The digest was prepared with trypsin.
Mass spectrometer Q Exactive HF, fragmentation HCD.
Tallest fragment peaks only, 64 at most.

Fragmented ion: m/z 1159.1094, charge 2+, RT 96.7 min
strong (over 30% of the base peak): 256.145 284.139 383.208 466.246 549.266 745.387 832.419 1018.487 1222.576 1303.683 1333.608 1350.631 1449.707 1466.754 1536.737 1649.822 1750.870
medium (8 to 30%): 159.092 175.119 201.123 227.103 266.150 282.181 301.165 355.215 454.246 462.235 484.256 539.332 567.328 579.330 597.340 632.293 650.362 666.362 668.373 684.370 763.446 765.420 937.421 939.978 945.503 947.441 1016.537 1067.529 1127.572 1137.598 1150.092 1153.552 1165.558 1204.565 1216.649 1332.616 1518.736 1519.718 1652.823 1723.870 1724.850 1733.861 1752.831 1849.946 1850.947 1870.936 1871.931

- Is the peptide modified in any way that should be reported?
  No, none.

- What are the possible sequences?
  LAPWVTLSVQGFADSPVSWEK [very likely, 90%]

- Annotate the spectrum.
  159.092: immonium W; 201.123: int. VT; 256.145: int. PW-CO; 282.181: b3; 284.139: int. PW; 383.208: int. PWV; 454.246: int. APWV; 462.235: y3; 484.256: int. PWVT; 539.332: a5; 549.266: y4; 567.328: b5; 597.340: int. PWVTL; 650.362: b6-H2O; 668.373: b6; 684.370: int. PWVTLS; 745.387: y6; 763.446: b7-H2O; 832.419: y7; 947.441: y8; 1018.487: y9; 1150.092: precursor-H2O 2+; 1165.558: y10; 1204.565: y11-H2O; 1222.576: y11; 1332.616: y12-H2O; 1333.608: y12-NH3; 1350.631: y12; 1449.707: y13; 1518.736: y14-H2O; 1519.718: y14-NH3; 1536.737: y14; 1649.822: y15; 1652.823: b16-NH3; 1733.861: y16-NH3; 1750.870: y16; 1849.946: y17; 1850.947: y17 isotope

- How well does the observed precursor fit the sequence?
  Calculated m/z: 1159.0968; error: +10.9 ppm.

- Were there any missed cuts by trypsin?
  Count: 0.

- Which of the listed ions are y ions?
  y3, y4, y6, y7, y8, y9, y10, y11, y12, y13, y14, y15, y16 and y17.

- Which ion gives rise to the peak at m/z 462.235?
  Peak at m/z 462.235, assigned y3: the last 3 residues (WEK), charge 1+.